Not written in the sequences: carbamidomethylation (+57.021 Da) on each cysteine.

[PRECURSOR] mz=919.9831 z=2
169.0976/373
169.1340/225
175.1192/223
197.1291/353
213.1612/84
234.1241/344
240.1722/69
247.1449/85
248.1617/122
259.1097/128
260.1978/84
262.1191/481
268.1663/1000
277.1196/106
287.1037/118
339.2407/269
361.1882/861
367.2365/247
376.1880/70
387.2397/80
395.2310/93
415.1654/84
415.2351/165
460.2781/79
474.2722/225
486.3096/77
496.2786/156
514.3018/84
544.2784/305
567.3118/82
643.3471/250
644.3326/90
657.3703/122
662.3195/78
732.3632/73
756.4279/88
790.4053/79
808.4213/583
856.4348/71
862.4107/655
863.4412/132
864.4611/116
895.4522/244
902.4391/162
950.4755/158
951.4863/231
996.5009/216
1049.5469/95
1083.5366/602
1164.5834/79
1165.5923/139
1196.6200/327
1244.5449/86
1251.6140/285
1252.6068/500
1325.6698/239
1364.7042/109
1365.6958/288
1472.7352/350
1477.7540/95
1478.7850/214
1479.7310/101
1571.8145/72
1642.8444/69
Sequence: VPAVFEISTSPGSATFTK
Reliability: 0.99
Molecular formula: C84H131N19O27
Calculated monoisotopic mass: 1837.9462 Da
Precursor mass error: +3.0 ppm
Cleavages seen: 13 of 17
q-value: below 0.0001
Measured neutral mass: 1837.952 Da
Stretches of unproven order: V1-P2, P11-S13, T17-K18
Peak labels:
169.0976/373 <PA internal>
169.1340/225 <a(2)>
175.1192/223 <unknown>
197.1291/353 <b(2)>
213.1612/84 <unknown>
234.1241/344 <unknown>
240.1722/69 <a(3)>
247.1449/85 <VF internal>
248.1617/122 <y(2)>
259.1097/128 <FE-H2O internal>
260.1978/84 <unknown>
262.1191/481 <unknown>
268.1663/1000 <b(3)>
277.1196/106 <FE internal>
287.1037/118 <unknown>
339.2407/269 <a(4)>
361.1882/861 <unknown>
367.2365/247 <b(4)>
376.1880/70 <VFE internal>
387.2397/80 <unknown>
395.2310/93 <y(3)>
415.1654/84 <unknown>
415.2351/165 <PAVF internal>
460.2781/79 <unknown>
474.2722/225 <unknown>
486.3096/77 <a(5)>
496.2786/156 <y(4)>
514.3018/84 <b(5)>
544.2784/305 <PAVFE internal>
567.3118/82 <y(5)>
643.3471/250 <b(6)>
644.3326/90 <unknown>
657.3703/122 <unknown>
662.3195/78 <unknown>
732.3632/73 <unknown>
756.4279/88 <b(7)>
790.4053/79 <y(8)-H2O>
808.4213/583 <y(8)>
856.4348/71 <unknown>
862.4107/655 <unknown>
863.4412/132 <unknown>
864.4611/116 <unknown>
895.4522/244 <y(9)>
902.4391/162 <unknown>
950.4755/158 <unknown>
951.4863/231 <unknown>
996.5009/216 <y(10)>
1049.5469/95 <unknown>
1083.5366/602 <y(11)>
1164.5834/79 <unknown>
1165.5923/139 <unknown>
1196.6200/327 <y(12)>
1244.5449/86 <unknown>
1251.6140/285 <unknown>
1252.6068/500 <unknown>
1325.6698/239 <y(13)>
1364.7042/109 <unknown>
1365.6958/288 <unknown>
1472.7352/350 <y(14)>
1477.7540/95 <unknown>
1478.7850/214 <unknown>
1479.7310/101 <unknown>
1571.8145/72 <y(15)>
1642.8444/69 <y(16)>

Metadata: Sample origin: Bombyx mori. Sample details: material: whole animal; time: pupa, day 3 post-pupation; stage: pupa. Digested with trypsin. Measured on Orbitrap Exploris 480 (HCD).